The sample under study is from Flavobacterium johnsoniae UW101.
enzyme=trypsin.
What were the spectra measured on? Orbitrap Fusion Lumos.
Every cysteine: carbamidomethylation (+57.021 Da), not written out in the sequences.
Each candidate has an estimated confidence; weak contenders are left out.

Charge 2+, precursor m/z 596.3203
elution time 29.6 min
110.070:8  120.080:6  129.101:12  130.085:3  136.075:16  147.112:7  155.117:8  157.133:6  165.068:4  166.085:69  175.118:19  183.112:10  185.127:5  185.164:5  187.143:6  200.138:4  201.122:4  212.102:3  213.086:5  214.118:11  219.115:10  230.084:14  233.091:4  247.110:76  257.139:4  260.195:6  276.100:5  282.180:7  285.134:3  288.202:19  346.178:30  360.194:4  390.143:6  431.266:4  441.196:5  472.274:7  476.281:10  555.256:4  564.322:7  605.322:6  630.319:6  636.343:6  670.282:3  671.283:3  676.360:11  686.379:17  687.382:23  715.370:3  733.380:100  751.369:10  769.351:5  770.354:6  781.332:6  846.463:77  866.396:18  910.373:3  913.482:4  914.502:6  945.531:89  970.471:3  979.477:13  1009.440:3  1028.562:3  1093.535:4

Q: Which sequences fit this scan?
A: VM[Oxidation]VIGAETLSR (almost certain, 99%)

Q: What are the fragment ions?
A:
175.12  y1+
183.11  b2-CH4SO+
201.12  internal-LS
219.12  a2+
247.11  b2+
282.18  b3-CH4SO+
346.18  b3+
360.19  internal-M[Oxidation]VI
476.28  y4+
564.32  p-CH4SO++
605.32  y5+
676.36  y6+
715.37  y7-H2O+
733.38  y7+
846.46  y8+
945.53  y9+
1028.56  y10-CH4SO+
Likely co-fragmented peptide: VNIDDNALYR, charge 2, m/z 596.80; its peaks: b2+ 214.12, y5+ 636.34, y6+ 751.37, y7+ 866.40, y8+ 979.48